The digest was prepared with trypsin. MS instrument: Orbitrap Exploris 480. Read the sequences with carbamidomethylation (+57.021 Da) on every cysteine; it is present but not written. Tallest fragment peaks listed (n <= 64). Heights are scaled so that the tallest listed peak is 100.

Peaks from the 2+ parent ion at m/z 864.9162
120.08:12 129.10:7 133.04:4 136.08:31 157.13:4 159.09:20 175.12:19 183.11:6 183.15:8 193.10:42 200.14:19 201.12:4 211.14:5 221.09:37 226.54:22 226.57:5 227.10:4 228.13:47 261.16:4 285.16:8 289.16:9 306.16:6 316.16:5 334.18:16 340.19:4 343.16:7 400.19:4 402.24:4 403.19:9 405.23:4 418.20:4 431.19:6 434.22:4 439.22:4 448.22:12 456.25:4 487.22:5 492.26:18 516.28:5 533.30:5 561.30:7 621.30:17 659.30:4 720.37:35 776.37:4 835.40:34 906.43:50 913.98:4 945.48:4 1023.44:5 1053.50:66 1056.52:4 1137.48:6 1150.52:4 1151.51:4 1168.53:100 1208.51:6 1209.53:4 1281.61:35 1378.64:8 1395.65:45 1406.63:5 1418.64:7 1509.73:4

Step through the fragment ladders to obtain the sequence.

The precursor m/z of 864.9162 at charge 2+ translates to a neutral mass of 1727.818 Da.

Series: y; read from: C-terminus; start: water plus a proton (19.018):
y1 175.12: +156.10 = R
y2 306.16: +131.04 = M
y3 405.23: +99.07 = V
y4 492.26: +87.03 = S
y5 621.30: +129.04 = E
y6 720.37: +99.07 = V
y7 835.40: +115.03 = D
y8 906.43: +71.03 = A
y9 1053.50: +147.07 = F
y10 1168.53: +115.03 = D
y11 1281.61: +113.08 = L/I
y12 1395.65: +114.04 = N
Gap between the last y ion and the whole peptide (MH+): 333.18 = unidentified residues

Beginning at a proton (1.007), read the b ions from the N-terminus:
b2 221.09: +220.08 = a gap that may be G + Y (this step gives no order)
b3 334.18: +113.09 = L/I
b4 448.22: +114.04 = N
b5 561.30: +113.08 = L/I

So far the sequence reads {220.08}LNLDFADVESVMR, with masses in place of the unread parts. Any L could be I.

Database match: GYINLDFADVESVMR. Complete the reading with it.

220.08 = GY (calculated 220.085)
Its calculated mass is 1727.819 Da, and the precursor gives 1727.818.

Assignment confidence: 0.99
Fragment assignments:
m/z 175.12: y1
m/z 306.16: y2
m/z 405.23: y3
m/z 492.26: y4
m/z 621.30: y5
m/z 720.37: y6
m/z 835.40: y7
m/z 418.20: y7 2+
m/z 906.43: y8
m/z 1053.50: y9
m/z 1168.53: y10
m/z 1281.61: y11
m/z 1395.65: y12
m/z 221.09: b2
m/z 334.18: b3
m/z 448.22: b4
m/z 561.30: b5
m/z 1150.52: y10-H2O
m/z 1151.51: y10-NH3
m/z 1378.64: y12-NH3
m/z 316.16: b3-H2O
m/z 431.19: b4-NH3
m/z 659.30: b6-NH3
m/z 193.10: a2
m/z 200.14: internal-IN-CO
m/z 228.13: internal-IN
m/z 343.16: internal-NLD
m/z 456.25: internal-INLD
m/z 120.08: immonium F
m/z 136.08: immonium Y